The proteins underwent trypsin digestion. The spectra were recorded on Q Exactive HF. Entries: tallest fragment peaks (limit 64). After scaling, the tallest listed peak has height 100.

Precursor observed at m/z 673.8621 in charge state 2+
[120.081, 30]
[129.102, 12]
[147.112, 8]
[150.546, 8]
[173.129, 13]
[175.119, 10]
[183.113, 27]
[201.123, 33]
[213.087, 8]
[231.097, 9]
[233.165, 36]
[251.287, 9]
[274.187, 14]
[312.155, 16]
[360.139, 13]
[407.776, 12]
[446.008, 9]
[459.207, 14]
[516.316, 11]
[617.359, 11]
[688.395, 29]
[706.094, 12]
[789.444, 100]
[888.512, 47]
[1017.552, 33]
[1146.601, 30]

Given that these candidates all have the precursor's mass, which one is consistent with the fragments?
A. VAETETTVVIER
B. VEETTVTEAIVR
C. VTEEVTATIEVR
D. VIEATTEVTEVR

Answer: C

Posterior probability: 99%
Peaks accounted for:
- y(1), 175.119
- y(2), 274.187
- y(4), 516.316
- y(5), 617.359
- y(6), 688.395
- y(7), 789.444
- y(8), 888.512
- y(9), 1017.552
- y(10), 1146.601
- b(2), 201.123
- b(4), 459.207
- b(2)-H2O, 183.113
- b(3)-H2O, 312.155
- a(2), 173.129
- int TE-H2O, 213.087
- int TE, 231.097
- int TEE, 360.139